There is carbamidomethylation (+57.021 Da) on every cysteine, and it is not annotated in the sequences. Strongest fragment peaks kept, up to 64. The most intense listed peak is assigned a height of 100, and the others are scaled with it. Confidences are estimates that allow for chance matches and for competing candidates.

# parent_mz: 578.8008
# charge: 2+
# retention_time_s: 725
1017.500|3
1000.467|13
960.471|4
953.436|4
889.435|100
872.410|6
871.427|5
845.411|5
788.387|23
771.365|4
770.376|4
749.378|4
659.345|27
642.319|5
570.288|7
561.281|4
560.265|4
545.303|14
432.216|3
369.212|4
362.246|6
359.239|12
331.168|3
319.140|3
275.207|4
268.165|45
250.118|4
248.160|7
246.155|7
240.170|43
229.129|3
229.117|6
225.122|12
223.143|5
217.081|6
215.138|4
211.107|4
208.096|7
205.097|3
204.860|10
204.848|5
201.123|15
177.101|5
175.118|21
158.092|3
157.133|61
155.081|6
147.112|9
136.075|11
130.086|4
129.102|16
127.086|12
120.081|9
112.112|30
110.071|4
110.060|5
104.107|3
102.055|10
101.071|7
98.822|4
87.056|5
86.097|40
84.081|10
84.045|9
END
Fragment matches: 84.045: imm(E-H2O), 86.097: imm(L/I), 87.056: imm(N), 101.071: imm(Q), 102.055: imm(E), 112.112: a1, 158.092: y1-NH3, 175.118: y1, 229.129: y2-NH3, 240.170: a2, 246.155: y2, 268.165: b2, 359.239: y3, 369.212: b3, 545.303: y5, 570.288: parent-NH3^2+, 642.319: y6-NH3, 659.345: y6, 770.376: y7-H2O, 771.365: y7-NH3, 788.387: y7, 871.427: y8-H2O, 872.410: y8-NH3, 889.435: y8, 1000.467: y9-NH3, 1017.500: y9
Match: [Delta:H(2)C(2)]-LQTENGELAR, 85% / something else, 15%
Theoretical neutral mass: 1155.5884 Da; Precursor error: -1.2 ppm; Backbone bonds with an ion: 8 of 9; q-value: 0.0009; From protein: Myosin-6 (Myh6, Q02566); Measured neutral mass: 1155.587 Da; Residues the ladder does not order: G6-E7

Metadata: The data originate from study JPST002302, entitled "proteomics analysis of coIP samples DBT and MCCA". In terms of species, the sample is from Mus musculus. Recorded for this sample: treatment: anti-MCCA antibody pull-down. The proteins underwent trypsin digestion. Run on Q Exactive, fragmented with HCD.